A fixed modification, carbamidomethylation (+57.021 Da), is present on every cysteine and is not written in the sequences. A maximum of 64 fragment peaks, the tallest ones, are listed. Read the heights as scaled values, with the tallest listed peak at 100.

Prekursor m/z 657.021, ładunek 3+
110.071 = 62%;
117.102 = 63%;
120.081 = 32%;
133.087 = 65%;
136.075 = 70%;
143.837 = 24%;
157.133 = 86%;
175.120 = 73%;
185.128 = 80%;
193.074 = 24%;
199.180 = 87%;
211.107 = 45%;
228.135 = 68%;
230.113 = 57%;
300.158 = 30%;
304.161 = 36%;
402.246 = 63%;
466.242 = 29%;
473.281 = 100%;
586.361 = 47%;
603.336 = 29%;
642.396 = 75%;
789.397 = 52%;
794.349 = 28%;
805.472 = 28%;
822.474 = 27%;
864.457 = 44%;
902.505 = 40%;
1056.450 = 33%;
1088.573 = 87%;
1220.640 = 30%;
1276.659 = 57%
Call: VQSAAVHGELLDYLAGLGR
Estimated probability: 0.90
Calculated mass: 1968.0429 Da; Explained intensity: 56%; Backbone bonds with an ion: 7 of 18; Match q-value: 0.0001; Organism: Mycobacterium tuberculosis
Ions assigned:
| m/z | ion |
|---|---|
| 110.071 | imm. H |
| 136.075 | imm. Y |
| 157.133 | internal LA-CO |
| 175.120 | y1 |
| 185.128 | internal LA |
| 211.107 | b2-NH3 |
| 228.135 | b2 |
| 230.113 | internal SAA |
| 300.158 | internal GEL |
| 402.246 | y4 |
| 473.281 | y5 |
| 586.361 | y6 |
| 864.457 | y8 |
| 1088.573 | b11-NH3 |
| 1220.640 | b12 |

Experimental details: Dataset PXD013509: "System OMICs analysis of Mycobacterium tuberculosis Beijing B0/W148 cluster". The sample under study is from Mycobacterium tuberculosis. Conditions of this sample: material: cells; medium: Middlebrook 7H9 with OADC; extract: whole-cell lysate, in-gel trypsin digest. The digest was prepared with trypsin. Note that the instrument was Q Exactive.